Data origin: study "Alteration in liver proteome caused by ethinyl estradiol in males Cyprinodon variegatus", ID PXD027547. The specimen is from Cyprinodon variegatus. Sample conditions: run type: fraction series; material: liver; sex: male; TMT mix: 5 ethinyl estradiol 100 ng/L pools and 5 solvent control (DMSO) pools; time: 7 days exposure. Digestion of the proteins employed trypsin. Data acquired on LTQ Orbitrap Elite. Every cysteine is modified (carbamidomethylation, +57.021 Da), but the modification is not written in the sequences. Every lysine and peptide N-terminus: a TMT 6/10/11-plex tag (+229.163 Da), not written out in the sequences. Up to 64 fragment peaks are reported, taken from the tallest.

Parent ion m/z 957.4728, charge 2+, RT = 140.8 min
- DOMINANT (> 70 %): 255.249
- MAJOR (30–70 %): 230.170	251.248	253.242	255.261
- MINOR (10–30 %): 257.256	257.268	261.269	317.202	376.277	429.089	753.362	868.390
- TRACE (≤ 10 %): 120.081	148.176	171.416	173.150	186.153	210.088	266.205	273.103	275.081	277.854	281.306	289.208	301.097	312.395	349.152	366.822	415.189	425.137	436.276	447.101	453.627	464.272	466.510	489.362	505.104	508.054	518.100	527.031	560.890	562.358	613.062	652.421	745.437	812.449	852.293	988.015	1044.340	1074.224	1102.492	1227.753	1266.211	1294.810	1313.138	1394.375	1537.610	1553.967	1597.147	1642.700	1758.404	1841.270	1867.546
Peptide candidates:
* SFSSDDFSCYLK: confident
Theoretical neutral mass: 1912.9283 Da
Mass error: +1.5 ppm
Share of listed intensity explained: 25%
Bonds covered: 8 of 11
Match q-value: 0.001
Order not shown by the fragments: S3-D5, F7-S8
Peaks accounted for: 120.081 -> Imm-F | 230.170 -> intact tag | 289.208 -> a1 | 317.202 -> b1 | 376.277 -> y1 | 436.276 -> a2 | 464.272 -> b2 | 489.362 -> y2 | 652.421 -> y3 | 753.362 -> b5 | 812.449 -> y4 | 868.390 -> b6 | 1102.492 -> b8